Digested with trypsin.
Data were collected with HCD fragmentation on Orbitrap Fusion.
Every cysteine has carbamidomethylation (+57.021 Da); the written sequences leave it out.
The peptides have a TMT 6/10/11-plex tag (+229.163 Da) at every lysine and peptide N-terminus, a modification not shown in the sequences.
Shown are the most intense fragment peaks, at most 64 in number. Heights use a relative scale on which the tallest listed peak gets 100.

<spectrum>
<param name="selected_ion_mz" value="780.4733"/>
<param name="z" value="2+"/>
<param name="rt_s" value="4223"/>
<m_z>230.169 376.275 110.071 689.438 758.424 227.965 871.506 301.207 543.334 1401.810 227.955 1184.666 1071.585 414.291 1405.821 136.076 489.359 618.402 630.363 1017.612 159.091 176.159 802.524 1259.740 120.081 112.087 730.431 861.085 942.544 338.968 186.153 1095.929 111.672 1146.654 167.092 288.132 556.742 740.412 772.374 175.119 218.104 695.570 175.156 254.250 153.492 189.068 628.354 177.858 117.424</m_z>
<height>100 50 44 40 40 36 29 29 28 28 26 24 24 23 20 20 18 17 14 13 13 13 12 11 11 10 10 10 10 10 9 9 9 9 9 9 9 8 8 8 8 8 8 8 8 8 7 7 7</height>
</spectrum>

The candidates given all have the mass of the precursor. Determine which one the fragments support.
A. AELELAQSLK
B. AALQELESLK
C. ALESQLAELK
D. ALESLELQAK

C: ALESQLAELK.

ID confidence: near certain
Marked peaks: 376.275 is y1 | 489.359 is y2 | 618.402 is y3 | 689.438 is y4 | 802.524 is y5 | 1017.612 is y7 | 1146.654 is y8 | 1259.740 is y9 | 301.207 is b1 | 414.291 is b2 | 543.334 is b3 | 630.363 is b4 | 758.424 is b5 | 871.506 is b6 | 942.544 is b7 | 1071.585 is b8 | 1184.666 is b9 | 740.412 is b5-H2O | 730.431 is a5 | 230.169 is cleaved tag